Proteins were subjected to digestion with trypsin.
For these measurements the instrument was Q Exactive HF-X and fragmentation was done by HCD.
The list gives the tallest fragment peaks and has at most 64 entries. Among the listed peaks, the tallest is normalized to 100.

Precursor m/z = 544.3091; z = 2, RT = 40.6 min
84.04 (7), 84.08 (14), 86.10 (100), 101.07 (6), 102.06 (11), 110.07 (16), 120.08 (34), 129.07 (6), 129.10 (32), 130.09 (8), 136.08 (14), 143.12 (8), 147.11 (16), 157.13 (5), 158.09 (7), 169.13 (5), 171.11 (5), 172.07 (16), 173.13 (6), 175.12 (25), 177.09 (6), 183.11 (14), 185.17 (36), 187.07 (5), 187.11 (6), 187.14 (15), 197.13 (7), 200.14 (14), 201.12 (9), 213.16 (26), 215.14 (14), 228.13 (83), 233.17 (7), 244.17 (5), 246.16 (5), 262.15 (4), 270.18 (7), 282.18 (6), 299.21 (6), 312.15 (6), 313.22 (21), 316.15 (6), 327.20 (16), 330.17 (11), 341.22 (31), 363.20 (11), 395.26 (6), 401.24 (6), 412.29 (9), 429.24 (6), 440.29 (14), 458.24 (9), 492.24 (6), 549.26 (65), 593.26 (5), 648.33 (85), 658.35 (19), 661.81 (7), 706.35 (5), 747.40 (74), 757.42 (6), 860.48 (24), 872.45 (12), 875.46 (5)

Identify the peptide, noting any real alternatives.
AGVIVVGETSR
Est. probability: 0.99

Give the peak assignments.
84.04 = immonium E-H2O; 86.10 = immonium L/I; 101.07 = a(2); 102.06 = immonium E; 129.07 = b(2); 158.09 = y(1)-NH3; 175.12 = y(1); 185.17 = int. VI-CO; 187.07 = int. GE; 200.14 = a(3); 213.16 = int. VI; 228.13 = b(3); 262.15 = y(2); 270.18 = int. GVI; 313.22 = a(4); 341.22 = b(4); 363.20 = y(3); 412.29 = a(5); 440.29 = b(5); 492.24 = y(4); 549.26 = y(5); 648.33 = y(6); 747.40 = y(7); 860.48 = y(8)

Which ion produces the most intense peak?
Peak m/z 86.10 -> immonium L/I: the immonium ion of leucine or isoleucine.

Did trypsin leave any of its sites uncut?
It has none.

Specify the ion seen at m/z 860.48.
The peak at m/z 860.48 is the ion y(8), which here means the last 8 residues (IVVGETSR), charge 1+.

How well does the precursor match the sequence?
The calculated m/z comes out at 544.3089, for an error of +0.3 ppm.